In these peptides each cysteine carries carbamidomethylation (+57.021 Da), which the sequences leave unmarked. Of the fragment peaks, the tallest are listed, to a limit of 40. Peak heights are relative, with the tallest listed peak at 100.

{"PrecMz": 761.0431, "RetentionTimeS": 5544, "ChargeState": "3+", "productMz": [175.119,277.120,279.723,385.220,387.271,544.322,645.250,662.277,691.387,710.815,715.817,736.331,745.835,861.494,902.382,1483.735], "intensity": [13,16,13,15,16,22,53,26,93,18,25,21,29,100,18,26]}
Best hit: [Formyl]-SERDEKEFEELVAFIQQR
How sure: 35%
Close rivals: something else, probability 65%
Neutral mass: 2280.107 Da
Assigned peaks: 175.119 y1 | 277.120 internal EF | 544.322 y4 | 645.250 b5 | 691.387 y5 | 710.815 b11²⁺ | 861.494 y7 | 902.382 b7

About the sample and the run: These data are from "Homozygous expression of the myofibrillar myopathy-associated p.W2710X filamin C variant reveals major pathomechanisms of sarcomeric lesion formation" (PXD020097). Sample origin: Mus musculus. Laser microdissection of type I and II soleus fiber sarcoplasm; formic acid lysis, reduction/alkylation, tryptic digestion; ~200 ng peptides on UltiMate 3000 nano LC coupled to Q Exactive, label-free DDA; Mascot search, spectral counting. Protease used: trypsin. The instrument was Q Exactive.